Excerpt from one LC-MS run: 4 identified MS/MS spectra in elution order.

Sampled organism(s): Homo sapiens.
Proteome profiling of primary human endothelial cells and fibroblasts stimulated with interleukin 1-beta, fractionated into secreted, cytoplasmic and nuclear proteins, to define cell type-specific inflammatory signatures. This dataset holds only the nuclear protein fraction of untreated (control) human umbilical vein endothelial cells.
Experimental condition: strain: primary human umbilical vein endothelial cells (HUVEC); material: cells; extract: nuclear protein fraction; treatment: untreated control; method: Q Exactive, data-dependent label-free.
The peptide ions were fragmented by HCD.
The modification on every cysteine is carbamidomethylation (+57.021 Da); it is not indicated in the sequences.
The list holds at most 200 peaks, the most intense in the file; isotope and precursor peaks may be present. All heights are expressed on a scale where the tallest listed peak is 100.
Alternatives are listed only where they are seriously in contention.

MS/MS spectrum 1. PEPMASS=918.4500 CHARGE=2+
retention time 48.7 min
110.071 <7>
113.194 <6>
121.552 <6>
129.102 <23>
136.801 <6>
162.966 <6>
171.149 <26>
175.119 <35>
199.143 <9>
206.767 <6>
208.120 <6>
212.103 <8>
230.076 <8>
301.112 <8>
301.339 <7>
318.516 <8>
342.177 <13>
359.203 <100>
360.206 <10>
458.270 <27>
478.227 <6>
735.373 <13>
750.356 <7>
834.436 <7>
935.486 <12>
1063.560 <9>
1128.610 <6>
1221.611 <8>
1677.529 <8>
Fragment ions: 175.119 y_1 +R, 359.203 y_3 +PS, 458.270 y_4 +V, 735.373 y_6 +NY, 834.436 y_7 +V, 935.486 y_8 +T, 1063.560 y_9 +Q, 1221.611 y_11 +GT, 199.143 b_2 +VV, 342.177 y_3-17, 171.149 a_2, 230.076 DN internal, 301.112 DNA internal, 478.227 TVNY internal, 360.206 y_3 13C
ID: VVDNADGTQTVNYVPSR selected as M+1
Confidence: 0.85
Calculated monoisotopic mass: 1833.8857 Da
Protein's organism: Homo sapiens

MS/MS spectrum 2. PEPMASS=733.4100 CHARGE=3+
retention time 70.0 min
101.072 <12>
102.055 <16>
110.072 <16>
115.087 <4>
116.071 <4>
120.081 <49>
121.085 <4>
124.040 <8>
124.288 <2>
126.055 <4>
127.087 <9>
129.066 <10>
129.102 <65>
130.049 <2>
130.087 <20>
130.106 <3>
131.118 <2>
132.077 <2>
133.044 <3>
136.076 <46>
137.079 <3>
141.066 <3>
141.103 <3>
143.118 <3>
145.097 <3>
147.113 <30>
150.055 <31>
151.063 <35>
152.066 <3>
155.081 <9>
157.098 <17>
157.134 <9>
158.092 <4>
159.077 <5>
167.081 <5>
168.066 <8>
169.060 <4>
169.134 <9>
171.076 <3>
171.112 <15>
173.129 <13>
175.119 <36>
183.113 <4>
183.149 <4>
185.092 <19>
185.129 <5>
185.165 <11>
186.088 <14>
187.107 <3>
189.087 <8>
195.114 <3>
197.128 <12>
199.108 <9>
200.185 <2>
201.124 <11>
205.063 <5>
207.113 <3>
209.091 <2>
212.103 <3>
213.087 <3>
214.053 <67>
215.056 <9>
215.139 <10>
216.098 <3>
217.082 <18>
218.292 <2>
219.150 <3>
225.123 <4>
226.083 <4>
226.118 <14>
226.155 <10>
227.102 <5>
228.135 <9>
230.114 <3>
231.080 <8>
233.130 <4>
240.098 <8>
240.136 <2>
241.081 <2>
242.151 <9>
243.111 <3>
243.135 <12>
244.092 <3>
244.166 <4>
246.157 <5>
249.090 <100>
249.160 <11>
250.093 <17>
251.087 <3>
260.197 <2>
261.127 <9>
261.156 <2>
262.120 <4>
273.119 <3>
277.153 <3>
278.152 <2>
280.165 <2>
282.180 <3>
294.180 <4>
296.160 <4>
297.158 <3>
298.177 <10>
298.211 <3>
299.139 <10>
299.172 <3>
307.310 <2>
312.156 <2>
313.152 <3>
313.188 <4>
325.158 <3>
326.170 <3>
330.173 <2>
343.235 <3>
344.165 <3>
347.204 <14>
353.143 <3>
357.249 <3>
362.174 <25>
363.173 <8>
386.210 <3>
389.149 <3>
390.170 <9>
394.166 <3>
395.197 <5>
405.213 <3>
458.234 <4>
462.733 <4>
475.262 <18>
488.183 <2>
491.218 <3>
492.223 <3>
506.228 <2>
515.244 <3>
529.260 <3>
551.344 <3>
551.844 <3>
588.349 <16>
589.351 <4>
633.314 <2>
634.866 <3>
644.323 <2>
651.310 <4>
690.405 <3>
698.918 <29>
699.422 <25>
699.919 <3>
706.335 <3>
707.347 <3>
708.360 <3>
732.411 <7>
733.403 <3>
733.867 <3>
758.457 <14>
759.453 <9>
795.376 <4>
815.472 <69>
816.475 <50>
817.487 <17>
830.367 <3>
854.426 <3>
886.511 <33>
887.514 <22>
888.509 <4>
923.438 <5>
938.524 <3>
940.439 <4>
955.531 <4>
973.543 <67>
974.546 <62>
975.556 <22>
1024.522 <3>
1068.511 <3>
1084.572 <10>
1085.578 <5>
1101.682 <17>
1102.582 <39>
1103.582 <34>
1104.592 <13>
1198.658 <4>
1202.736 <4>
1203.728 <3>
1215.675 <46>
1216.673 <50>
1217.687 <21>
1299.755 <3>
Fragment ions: 175.119 y_1 +R, 246.157 y_2 +A, 347.204 y_3 +T, 475.262 y_4 +Q, 588.349 y_5 +I, 758.457 y_7 +GL, 815.472 y_8 +G, 886.511 y_9 +A, 973.543 y_10 +S, 1102.582 y_11 +E, 1215.675 y_12 +L, 158.092 y_1-17, 330.173 y_3-17, 458.234 y_4-17, 955.531 y_10-18, 1084.572 y_11-18, 1198.658 y_12-17, 186.088 AGG internal, 216.098 SAG internal, 228.135 GGL internal, 273.119 SAGG internal, 299.172 AGGL internal, 101.072 immonium Q, 102.055 immonium E, 589.351 y_5 13C, 816.475 y_8 13C, 887.514 y_9 13C, 974.546 y_10 13C, 975.556 y_10 13C2, 1085.578 y_11-18 13C, 1103.582 y_11 13C, 1104.592 y_11 13C2, 1216.673 y_12 13C, 1217.687 y_12 13C2
ID: [Acetyl]-PIVISAKTMLESAGGLIQTAR
Confidence: 0.98
Calculated monoisotopic mass: 2197.2140 Da
Protein's organism: Homo sapiens

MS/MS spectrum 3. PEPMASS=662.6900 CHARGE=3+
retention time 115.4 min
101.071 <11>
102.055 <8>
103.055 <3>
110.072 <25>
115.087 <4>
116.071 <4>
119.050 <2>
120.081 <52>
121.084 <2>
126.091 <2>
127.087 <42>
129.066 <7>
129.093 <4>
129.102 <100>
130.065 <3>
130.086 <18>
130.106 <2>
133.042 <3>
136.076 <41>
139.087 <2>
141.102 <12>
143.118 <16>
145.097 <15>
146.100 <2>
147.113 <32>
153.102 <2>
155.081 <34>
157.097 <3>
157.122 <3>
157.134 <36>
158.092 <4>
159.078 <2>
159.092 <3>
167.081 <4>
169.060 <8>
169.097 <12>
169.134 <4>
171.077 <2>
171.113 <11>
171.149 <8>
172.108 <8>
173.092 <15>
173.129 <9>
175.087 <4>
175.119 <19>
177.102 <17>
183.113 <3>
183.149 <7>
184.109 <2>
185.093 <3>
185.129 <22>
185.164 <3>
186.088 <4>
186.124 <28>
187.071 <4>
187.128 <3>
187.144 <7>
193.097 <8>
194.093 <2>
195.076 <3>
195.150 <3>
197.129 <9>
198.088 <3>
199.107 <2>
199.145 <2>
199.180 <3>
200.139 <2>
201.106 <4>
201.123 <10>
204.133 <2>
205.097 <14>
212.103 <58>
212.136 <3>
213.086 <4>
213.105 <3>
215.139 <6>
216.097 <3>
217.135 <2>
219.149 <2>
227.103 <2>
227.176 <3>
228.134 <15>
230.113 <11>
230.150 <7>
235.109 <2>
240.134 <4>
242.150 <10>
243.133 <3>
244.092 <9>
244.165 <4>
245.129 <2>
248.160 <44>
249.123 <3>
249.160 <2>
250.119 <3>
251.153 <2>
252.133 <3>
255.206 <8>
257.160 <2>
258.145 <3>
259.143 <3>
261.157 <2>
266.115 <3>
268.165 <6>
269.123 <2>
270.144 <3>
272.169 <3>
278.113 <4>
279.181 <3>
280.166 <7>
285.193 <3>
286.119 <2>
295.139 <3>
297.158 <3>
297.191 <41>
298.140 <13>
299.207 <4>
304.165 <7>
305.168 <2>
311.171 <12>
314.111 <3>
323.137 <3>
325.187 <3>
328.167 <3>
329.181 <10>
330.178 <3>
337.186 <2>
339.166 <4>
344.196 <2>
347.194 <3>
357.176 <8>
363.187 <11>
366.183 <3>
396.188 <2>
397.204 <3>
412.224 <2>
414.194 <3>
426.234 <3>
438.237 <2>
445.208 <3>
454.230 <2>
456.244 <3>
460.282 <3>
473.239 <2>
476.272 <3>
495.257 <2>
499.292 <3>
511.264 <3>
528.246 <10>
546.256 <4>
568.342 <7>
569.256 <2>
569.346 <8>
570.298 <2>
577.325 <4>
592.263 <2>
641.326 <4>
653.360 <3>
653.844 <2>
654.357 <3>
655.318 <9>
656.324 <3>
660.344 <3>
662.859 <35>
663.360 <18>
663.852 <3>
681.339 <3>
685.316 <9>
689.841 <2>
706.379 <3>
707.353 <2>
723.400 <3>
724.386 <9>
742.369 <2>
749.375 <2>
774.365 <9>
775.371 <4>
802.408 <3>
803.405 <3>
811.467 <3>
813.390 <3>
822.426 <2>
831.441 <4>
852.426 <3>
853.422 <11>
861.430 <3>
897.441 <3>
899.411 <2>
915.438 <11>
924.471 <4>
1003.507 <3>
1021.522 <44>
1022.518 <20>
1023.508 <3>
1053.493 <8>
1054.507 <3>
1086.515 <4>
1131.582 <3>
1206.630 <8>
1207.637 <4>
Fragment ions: 147.113 y_1 +K, 248.160 y_2 +T, 363.187 y_3 +D, 476.272 y_4 +I, 577.325 y_5 +T, 724.386 y_6 +F, 853.422 y_7 +E, 924.471 y_8 +A, 1021.522 y_9 +P, 511.264 y_9^2+, 1206.630 y_11 +GK, 653.360 y_12^2+ +V, 831.441 y_16^2+, 155.081 b_2 +GP, 212.103 b_3 +G, 325.187 b_4 +L, 454.230 b_5 +E, 129.102 y_1-18, 130.086 y_1-17, 230.150 y_2-18, 116.071 y_2-17^2+, 173.092 y_3-18^2+, 706.379 y_6-18, 707.353 y_6-17, 1003.507 y_9-18, 194.093 b_3-18, 127.087 a_2, 184.109 a_3, 297.191 a_4, 426.234 a_5, 228.134 GGL internal, 244.092 EGG internal, 268.165 PGL internal, 285.193 VGK internal, 298.140 PAE internal, 357.176 GLEG internal, 445.208 PAEF internal, 546.256 PAEFT internal, 102.055 immonium E, 120.081 immonium F, 121.084 immonium F 13C, 130.106 y_1-18 13C, 213.105 b_3 13C, 1022.518 y_9 13C, 1207.637 y_11 13C
ID: GPGLEGGLVGKPAEFTIDTK
Confidence: 0.99
Calculated monoisotopic mass: 1985.0470 Da
Protein's organism: Homo sapiens

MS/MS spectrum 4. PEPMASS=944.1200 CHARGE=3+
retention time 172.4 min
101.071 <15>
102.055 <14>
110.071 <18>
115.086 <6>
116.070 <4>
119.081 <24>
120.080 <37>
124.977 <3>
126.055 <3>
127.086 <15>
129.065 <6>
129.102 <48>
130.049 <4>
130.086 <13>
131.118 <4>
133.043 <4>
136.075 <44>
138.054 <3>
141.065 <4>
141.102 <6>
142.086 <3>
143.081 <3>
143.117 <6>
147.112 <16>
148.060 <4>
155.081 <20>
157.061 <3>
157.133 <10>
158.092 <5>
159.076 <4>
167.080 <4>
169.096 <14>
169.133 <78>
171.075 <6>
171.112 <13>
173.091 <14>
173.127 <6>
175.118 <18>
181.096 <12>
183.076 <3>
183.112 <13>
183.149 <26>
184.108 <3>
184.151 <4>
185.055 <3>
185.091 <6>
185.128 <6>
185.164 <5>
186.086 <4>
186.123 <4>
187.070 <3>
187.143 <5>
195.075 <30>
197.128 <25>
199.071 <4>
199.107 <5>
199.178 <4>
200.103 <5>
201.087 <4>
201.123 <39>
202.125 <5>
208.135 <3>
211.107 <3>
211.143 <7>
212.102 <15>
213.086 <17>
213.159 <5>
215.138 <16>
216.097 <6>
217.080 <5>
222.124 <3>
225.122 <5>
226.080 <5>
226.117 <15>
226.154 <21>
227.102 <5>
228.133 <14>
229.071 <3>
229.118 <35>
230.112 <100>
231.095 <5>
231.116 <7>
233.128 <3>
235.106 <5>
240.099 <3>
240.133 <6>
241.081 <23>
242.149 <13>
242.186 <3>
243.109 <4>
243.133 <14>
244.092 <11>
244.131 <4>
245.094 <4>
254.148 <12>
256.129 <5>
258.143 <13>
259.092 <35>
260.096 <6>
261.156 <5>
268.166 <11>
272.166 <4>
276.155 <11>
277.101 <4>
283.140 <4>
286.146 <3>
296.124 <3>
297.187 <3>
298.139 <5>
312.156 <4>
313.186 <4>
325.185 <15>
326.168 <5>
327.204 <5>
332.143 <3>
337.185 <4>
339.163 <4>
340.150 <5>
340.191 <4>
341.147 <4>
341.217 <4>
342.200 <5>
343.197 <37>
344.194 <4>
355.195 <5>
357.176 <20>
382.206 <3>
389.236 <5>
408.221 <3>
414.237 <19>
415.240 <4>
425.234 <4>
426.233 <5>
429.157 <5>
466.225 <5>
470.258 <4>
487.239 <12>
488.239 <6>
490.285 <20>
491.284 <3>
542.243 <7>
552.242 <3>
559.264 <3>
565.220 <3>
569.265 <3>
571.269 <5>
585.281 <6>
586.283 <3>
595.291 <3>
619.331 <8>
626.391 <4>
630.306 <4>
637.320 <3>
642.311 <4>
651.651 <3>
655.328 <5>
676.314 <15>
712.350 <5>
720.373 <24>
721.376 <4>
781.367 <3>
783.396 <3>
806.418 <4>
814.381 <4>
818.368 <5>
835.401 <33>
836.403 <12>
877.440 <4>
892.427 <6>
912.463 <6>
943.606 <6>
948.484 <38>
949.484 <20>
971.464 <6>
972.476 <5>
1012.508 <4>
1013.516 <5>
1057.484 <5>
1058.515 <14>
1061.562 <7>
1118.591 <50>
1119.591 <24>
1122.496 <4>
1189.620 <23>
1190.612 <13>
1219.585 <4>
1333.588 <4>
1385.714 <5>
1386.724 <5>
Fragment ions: 147.112 y_1 +K, 276.155 y_2 +E, 389.236 y_3 +L, 490.285 y_4 +T, 619.331 y_5 +E, 720.373 y_6 +T, 835.401 y_7 +D, 948.484 y_8 +L, 1061.562 y_9 +I, 1118.591 y_10 +G, 1189.620 y_11 +A, 129.102 y_1-18, 130.086 y_1-17, 258.143 y_2-18, 818.368 y_7-17, 339.163 b_3-17, 101.071 immonium Q, 102.055 immonium E, 491.284 y_4 13C, 721.376 y_6 13C, 836.403 y_7 13C, 949.484 y_8 13C, 1119.591 y_10 13C
ID: [Carbamyl]-QLASWSDPTEETGPVAGILDTETLEK
Confidence: 0.90
Calculated monoisotopic mass: 2829.3556 Da
Protein's organism: Homo sapiens